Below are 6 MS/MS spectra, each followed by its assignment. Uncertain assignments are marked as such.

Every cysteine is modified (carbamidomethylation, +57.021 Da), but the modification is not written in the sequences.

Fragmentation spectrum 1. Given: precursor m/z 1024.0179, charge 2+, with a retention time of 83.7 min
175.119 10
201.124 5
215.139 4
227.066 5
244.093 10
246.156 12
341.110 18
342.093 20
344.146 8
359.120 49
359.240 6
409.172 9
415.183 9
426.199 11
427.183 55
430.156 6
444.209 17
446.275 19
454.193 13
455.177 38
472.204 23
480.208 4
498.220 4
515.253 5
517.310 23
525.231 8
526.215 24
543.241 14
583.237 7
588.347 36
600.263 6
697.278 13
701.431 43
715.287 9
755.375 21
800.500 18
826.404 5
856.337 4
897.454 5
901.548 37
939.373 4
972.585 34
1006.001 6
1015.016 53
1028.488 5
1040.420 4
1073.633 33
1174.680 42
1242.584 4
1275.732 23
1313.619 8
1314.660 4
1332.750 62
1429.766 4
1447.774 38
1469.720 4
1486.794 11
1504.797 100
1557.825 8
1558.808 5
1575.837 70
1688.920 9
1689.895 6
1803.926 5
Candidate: QN[Deamidated]DLAGDGTTTATVLAASIAR
Assignment confidence: near certain
Not ruled out: none
Mods: deamidation on N2
Explained intensity: 85%
Precursor neutral mass: 2046.021 Da
Fragment annotation:
175.119: y1
246.156: y2
359.240: y3
446.275: y4
517.310: y5
588.347: y6
701.431: y7
800.500: y8
901.548: y9
972.585: y10
1073.633: y11
1174.680: y12
1275.732: y13
1332.750: y14
1447.774: y15
1504.797: y16
1575.837: y17
1688.920: y18
244.093: b2
359.120: b3
472.204: b4
543.241: b5
600.263: b6
715.287: b7
1429.766: y15-H2O
1486.794: y16-H2O
1557.825: y17-H2O
1558.808: y17-NH3
227.066: b2-NH3
341.110: b3-H2O
342.093: b3-NH3
454.193: b4-H2O
455.177: b4-NH3
525.231: b5-H2O
526.215: b5-NH3
583.237: b6-NH3
697.278: b7-H2O
856.337: b9-NH3
444.209: a4
1015.016: prec-H2O^2
201.124: int(TV)
344.146: int(N[Deamidated]DL)
415.183: int(N[Deamidated]DLA)

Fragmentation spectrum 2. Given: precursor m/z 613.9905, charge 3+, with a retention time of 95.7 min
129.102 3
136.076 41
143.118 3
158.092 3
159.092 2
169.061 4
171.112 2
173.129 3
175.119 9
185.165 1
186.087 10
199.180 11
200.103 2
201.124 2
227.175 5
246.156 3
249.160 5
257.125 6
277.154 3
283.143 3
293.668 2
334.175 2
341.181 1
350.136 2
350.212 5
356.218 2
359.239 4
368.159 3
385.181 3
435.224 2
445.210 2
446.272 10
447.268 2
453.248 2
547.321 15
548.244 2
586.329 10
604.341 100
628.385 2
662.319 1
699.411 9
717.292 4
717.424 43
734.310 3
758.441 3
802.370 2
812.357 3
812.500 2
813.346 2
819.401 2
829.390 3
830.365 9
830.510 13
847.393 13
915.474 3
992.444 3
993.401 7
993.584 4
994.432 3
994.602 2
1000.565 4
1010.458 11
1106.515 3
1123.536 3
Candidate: ANAQYEGLYLLGTSIAR
Assignment confidence: near certain
Not ruled out: none
Mods: none
Explained intensity: 87%
Precursor neutral mass: 1838.950 Da
Fragment annotation:
175.119: y1
246.156: y2
359.239: y3
446.272: y4
547.321: y5
604.341: y6
717.424: y7
830.510: y8
186.087: b2
257.125: b3
385.181: b4
548.244: b5
734.310: b7
847.393: b8
1010.458: b9
1123.536: b10
586.329: y6-H2O
293.668: y6-H2O^2
699.411: y7-H2O
350.212: y7-H2O^2
812.500: y8-H2O
169.061: b2-NH3
368.159: b4-NH3
717.292: b7-NH3
829.390: b8-H2O
830.365: b8-NH3
992.444: b9-H2O
1106.515: b10-NH3
158.092: a2
819.401: a8
143.118: int(GL-CO)
171.112: int(GL)
173.129: int(SI-CO)
199.180: int(LL-CO)
200.103: int(AQ)
201.124: int(SI)
227.175: int(LL)
249.160: int(LY-CO)
277.154: int(LY)
334.175: int(GLY)
350.136: int(YEG)
136.076: Imm-Y

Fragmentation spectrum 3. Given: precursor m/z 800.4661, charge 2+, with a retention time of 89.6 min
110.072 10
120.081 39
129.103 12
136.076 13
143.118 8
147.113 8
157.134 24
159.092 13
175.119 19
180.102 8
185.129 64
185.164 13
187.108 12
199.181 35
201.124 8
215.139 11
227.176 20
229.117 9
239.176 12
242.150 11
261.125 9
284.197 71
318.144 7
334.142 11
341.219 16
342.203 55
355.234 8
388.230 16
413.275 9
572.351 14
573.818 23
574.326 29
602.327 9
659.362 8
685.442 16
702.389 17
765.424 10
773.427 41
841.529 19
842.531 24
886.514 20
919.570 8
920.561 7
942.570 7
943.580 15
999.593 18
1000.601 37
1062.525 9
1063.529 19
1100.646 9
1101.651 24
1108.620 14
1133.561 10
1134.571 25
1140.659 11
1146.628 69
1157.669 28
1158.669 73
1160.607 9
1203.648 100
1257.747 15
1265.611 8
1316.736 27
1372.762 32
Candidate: ILDVGTGTGVLAIAAAR as its M+2 isotope
Assignment confidence: near certain
Not ruled out: none
Mods: none
Explained intensity: 32%
Precursor neutral mass: 1598.918 Da (M+2 peak)
Fragment annotation:
175.119: y1
388.230: y4
572.351: y6
685.442: y7
841.529: y9
942.570: y10
999.593: y11
1100.646: y12
1157.669: y13
227.176: b2
342.203: b3
199.181: a2
842.531: y9 13C
943.580: y10 13C
1000.601: y11 13C
1101.651: y12 13C
1158.669: y13 13C

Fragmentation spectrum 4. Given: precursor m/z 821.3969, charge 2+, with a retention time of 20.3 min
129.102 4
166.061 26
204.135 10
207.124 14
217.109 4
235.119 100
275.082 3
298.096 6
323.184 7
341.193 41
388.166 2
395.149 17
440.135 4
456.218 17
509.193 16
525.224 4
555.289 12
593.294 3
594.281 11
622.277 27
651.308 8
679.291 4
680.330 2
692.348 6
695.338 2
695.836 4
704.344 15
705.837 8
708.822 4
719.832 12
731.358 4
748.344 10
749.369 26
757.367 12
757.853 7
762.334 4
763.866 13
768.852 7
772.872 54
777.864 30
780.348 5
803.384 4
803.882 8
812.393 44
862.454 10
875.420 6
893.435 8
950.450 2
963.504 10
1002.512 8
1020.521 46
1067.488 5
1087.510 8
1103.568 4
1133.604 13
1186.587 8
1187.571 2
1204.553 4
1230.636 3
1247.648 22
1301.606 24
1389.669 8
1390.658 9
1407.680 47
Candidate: PHCNIGTIGHVDHGK
Assignment confidence: near certain
Not ruled out: none
Mods: only the fixed ones
Explained intensity: 84%
Precursor neutral mass: 1640.779 Da
Fragment annotation:
204.135: y2
341.193: y3
456.218: y4
555.289: y5
692.348: y6
749.369: y7
862.454: y8
963.504: y9
1020.521: y10
1133.604: y11
1247.648: y12
1407.680: y13
704.344: y13^2
772.872: y14^2
235.119: b2
395.149: b3
509.193: b4
622.277: b5
780.348: b7
893.435: b8
950.450: b9
1087.510: b10
1186.587: b11
1301.606: b12
651.308: b12^2
719.832: b13^2
748.344: b14^2
129.102: y1-H2O
323.184: y3-H2O
731.358: y7-H2O
1002.512: y10-H2O
1389.669: y13-H2O
1390.658: y13-NH3
695.338: y13-H2O^2
695.836: y13-NH3^2
763.866: y14-H2O^2
217.109: b2-H2O
762.334: b7-H2O
875.420: b8-H2O
207.124: a2
594.281: a5
812.393: prec-H2O^2
275.082: int(CN)
298.096: int(HC)
388.166: int(CNI)
525.224: int(HCNI)

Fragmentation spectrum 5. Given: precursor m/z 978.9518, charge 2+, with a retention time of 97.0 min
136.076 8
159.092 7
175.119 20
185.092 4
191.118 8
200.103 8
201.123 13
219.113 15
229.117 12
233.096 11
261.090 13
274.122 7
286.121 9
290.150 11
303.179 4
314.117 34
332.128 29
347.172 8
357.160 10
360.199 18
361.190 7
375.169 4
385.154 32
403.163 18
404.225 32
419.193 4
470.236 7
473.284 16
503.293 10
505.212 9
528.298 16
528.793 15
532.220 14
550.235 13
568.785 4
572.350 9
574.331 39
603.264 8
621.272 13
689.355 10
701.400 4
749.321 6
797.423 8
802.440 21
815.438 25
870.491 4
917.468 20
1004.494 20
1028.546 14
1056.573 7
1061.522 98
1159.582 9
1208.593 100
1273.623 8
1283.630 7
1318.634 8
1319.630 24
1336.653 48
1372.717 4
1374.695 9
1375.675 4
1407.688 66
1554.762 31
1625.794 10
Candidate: EMAAFAQFGSDLDAVTQR
Assignment confidence: very likely
Not ruled out: none
Mods: none
Explained intensity: 77%
Precursor neutral mass: 1955.889 Da
Fragment annotation:
175.119: y1
303.179: y2
404.225: y3
503.293: y4
574.331: y5
689.355: y6
802.440: y7
917.468: y8
1004.494: y9
1061.522: y10
1208.593: y11
1336.653: y12
1407.688: y13
1554.762: y14
1625.794: y15
261.090: b2
332.128: b3
403.163: b4
550.235: b5
621.272: b6
749.321: b7
1318.634: y12-H2O
1319.630: y12-NH3
314.117: b3-H2O
385.154: b4-H2O
532.220: b5-H2O
603.264: b6-H2O
233.096: a2
375.169: a4
191.118: int(AF-CO)
200.103: int(AQ)
201.123: int(VT)
219.113: int(AF)
229.117: int(DL)
274.122: int(MAA)
290.150: int(AAF)
347.172: int(FAQ)

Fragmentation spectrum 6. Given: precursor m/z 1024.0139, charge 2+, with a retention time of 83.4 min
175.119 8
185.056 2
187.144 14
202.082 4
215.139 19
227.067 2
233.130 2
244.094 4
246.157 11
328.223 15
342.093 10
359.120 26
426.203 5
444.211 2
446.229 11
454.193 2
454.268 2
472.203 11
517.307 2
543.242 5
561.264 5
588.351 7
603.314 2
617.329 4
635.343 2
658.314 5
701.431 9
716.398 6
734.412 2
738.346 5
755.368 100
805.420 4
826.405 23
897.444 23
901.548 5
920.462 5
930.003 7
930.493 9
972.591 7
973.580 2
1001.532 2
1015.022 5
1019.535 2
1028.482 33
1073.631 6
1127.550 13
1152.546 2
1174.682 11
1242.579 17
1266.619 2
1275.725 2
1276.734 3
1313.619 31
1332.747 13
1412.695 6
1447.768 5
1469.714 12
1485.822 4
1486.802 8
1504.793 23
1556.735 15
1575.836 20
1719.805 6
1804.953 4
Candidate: Q[Deamidated]NDLAGDGTTTATVLAASIAR
Assignment confidence: likely
Not ruled out: QN[Deamidated]DLAGDGTTTATVLAASIAR (long shot)
The site of the modification is ambiguous.
Precursor neutral mass: 2046.013 Da
Fragment annotation (best match):
175.119: y1
246.157: y2
517.307: y5
588.351: y6
701.431: y7
901.548: y9
972.591: y10
1073.631: y11
1174.682: y12
1275.725: y13
1332.747: y14
1447.768: y15
1504.793: y16
1575.836: y17
244.094: b2
359.120: b3
472.203: b4
543.242: b5
1486.802: y16-H2O
227.067: b2-NH3
342.093: b3-NH3
454.193: b4-H2O
444.211: a4
1015.022: prec-H2O^2

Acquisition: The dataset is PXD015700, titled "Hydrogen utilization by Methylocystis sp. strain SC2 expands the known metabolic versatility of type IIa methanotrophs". Species: Methylocystis hydrogenophila. Cell pellets lysed by sonication in 2% sodium deoxycholate with TCEP at 95 °C, alkylated with iodoacetamide, digested with LysC and trypsin, SDC removed with TFA, C18 desalted; label-free LC-MS/MS on Q Exactive. enzyme=trypsin. Instrument of acquisition: Q Exactive.